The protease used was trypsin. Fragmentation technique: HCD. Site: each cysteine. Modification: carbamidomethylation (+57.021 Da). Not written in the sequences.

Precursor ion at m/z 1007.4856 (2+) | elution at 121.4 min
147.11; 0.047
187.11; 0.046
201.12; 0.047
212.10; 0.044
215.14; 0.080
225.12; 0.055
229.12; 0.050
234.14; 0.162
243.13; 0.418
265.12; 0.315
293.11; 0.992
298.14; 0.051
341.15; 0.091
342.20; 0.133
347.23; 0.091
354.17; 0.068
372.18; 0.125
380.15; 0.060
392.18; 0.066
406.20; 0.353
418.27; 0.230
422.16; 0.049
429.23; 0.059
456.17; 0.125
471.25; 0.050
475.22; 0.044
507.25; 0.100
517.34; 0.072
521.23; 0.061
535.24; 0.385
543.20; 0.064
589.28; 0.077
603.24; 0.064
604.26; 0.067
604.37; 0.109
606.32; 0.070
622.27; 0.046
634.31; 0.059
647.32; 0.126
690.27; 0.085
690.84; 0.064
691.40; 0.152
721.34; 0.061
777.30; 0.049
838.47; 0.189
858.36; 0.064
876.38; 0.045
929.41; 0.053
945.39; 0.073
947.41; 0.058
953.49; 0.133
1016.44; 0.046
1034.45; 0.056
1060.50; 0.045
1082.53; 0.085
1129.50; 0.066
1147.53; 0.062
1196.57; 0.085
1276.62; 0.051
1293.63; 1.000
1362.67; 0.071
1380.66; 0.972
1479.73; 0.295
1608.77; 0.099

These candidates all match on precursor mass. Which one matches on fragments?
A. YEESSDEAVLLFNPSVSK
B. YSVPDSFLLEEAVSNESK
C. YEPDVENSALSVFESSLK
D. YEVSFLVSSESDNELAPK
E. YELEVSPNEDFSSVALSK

Answer: E, YELEVSPNEDFSSVALSK. Looking at matched b and y ions, we get 4 for A, 2 for B, 4 for C, 3 for D and 22 for E.

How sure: 0.99
What each peak is: 147.11 is y1, 234.14 is y2, 347.23 is y3, 418.27 is y4, 517.34 is y5, 604.37 is y6, 691.40 is y7, 838.47 is y8, 953.49 is y9, 1082.53 is y10, 1196.57 is y11, 1293.63 is y12, 647.32 is y12^2+, 1380.66 is y13, 690.84 is y13^2+, 1479.73 is y14, 1608.77 is y15, 293.11 is b2, 406.20 is b3, 535.24 is b4, 634.31 is b5, 721.34 is b6, 265.12 is a2, 507.25 is a4, 606.32 is a5, 187.11 is internal VS, 201.12 is internal LS, 212.10 is internal PN, 215.14 is internal EL-CO, 225.12 is internal EL-H2O, 229.12 is internal EV, 243.13 is internal EL, 341.15 is internal PNE, 342.20 is internal LEV, 354.17 is internal ELE-H2O, 372.18 is internal ELE, 429.23 is internal LEVS, 456.17 is internal PNED, 471.25 is internal ELEV, 603.24 is internal PNEDF, 690.27 is internal PNEDFS